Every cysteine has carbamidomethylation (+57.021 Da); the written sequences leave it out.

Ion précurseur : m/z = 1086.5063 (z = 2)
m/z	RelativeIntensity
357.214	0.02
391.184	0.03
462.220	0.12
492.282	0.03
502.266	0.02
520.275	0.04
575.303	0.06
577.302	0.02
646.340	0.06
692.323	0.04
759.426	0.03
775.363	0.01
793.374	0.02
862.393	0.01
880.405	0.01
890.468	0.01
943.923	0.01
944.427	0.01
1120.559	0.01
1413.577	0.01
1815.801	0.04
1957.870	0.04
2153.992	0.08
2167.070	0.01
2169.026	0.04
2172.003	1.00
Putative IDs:
1) LTAAYGDTSGDTEMLAIADEK (firm, 99%)
PTMs: none
Molecular formula: C91H146N22O37S
Calculated mass: 2170.9940 Da
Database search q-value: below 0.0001
Observed mass: 2170.998 Da
Stretches of unproven order: L1-T2, G10-D11, T12-E13, D19-K21
Fragment assignments: y3 +DEK at 391.184, y4 +A at 462.220, y5 +I at 575.303, y6 +A at 646.340, y7 +L at 759.426, y8 +M at 890.468, y10 +TE at 1120.559, y17 at 1815.801, y18^2 +A at 943.923, y19 +A at 1957.870, b4 at 357.214, b5 +Y at 520.275, b6 +G at 577.302, b7 +D at 692.323, b8 +T at 793.374, b9 +S at 880.405, b14 at 1413.577, b5-H2O at 502.266, b8-H2O at 775.363, b9-H2O at 862.393, a5 at 492.282, precursor at 2172.003, y18^2 iso1 at 944.427

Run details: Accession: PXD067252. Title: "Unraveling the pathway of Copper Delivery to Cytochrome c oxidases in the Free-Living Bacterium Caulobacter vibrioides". Sample origin: Caulobacter vibrioides NA1000. Experimental condition: strain: NA1000; material: whole cells. The proteins had been digested by trypsin. Instrument: timsTOF Pro.